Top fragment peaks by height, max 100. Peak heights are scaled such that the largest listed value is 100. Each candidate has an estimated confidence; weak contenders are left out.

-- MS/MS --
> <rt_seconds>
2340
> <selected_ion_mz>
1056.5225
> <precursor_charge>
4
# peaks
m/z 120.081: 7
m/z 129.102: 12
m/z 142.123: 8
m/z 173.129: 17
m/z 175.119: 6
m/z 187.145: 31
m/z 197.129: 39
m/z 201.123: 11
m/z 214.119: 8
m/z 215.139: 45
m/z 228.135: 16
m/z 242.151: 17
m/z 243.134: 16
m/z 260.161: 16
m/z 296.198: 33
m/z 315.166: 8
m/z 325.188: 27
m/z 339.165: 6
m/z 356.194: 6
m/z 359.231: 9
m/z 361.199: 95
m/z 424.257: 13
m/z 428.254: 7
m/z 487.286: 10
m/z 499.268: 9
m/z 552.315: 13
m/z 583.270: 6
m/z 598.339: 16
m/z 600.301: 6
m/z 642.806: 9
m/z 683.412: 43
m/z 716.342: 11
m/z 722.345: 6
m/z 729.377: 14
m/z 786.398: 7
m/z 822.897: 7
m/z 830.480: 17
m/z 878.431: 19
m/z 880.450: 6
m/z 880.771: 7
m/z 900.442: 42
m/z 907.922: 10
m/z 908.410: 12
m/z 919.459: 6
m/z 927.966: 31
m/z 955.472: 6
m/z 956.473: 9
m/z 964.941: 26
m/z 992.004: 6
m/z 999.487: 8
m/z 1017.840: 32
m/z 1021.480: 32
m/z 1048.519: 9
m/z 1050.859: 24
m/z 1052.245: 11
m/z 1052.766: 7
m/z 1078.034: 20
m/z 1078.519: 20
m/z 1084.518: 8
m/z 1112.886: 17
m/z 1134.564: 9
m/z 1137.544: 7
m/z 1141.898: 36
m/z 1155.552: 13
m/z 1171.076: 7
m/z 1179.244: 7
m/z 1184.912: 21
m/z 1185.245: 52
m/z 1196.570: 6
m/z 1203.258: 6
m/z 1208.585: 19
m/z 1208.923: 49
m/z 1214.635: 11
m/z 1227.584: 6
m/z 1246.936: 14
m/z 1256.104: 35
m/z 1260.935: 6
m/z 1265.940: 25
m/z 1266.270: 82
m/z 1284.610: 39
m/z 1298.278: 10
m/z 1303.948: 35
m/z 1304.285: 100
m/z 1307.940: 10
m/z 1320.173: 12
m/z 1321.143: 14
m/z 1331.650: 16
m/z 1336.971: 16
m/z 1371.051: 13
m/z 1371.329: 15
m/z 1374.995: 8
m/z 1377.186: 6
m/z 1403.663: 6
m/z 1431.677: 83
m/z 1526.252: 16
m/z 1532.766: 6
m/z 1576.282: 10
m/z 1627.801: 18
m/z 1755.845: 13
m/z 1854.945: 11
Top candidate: ITVNGDAESWVGQNLKGGEIIINGNAENYVGSAYRGDWR
Confidence: firm, 99%
Precursor error: +3.3 ppm
Cleavages seen: 21 of 38
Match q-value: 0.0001
Protein: Tungsten-containing formylmethanofuran dehydrogenase 2 subunit C (fwdC, P0CW43)
Location: 104-142
Species: Methanococcus maripaludis
Observed mass: 4222.061 Da
Explained peaks: y1 (175.119) | a2 (187.145) | b2-H2O (197.129) | b2 (215.139) | b3-H2O (296.198) | int TVN (315.166) | int QNL (356.194) | y2 (361.199) | b4 (428.254) | b6-NH3 (583.270) | b6 (600.301) | y12 2+ (722.345) | y24 3+ (880.450) | y16 2+ (907.922) | y17 2+ (964.941) | y28 3+ (1017.840) | y18 2+ (1021.480) | y29 3+ (1050.859) | prec-NH3 4+ (1052.245) | y19 2+ (1078.034) | y30 3+ (1112.886) | y20 2+ (1134.564) | y31 3+ (1141.898) | b11-NH3 (1155.552) | y32 3+ (1184.912) | y32 3+ 13C (1185.245) | y33 3+ (1208.585) | y33 3+ 13C (1208.923) | y22 2+ (1227.584) | y34 3+ (1246.936) | y23 2+ (1256.104) | y35 3+ (1265.940) | y35 3+ 13C (1266.270) | y36 3+ (1303.948) | y36 3+ 13C (1304.285) | y24 2+ (1320.173) | y37 3+ (1336.971) | y28 2+ (1526.252)

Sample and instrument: Organisms in this study: Nitratidesulfovibrio vulgaris str. Hildenborough and Methanococcus maripaludis S2. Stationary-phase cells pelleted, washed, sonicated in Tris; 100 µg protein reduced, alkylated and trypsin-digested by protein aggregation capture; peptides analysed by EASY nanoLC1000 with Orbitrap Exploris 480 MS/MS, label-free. Recorded for this sample: treatment: monoculture; material: whole cells; medium: CCMA medium, anaerobic, 37 °C; time: stationary phase. Protease: trypsin. Recorded with HCD fragmentation (instrument: Orbitrap Exploris 480).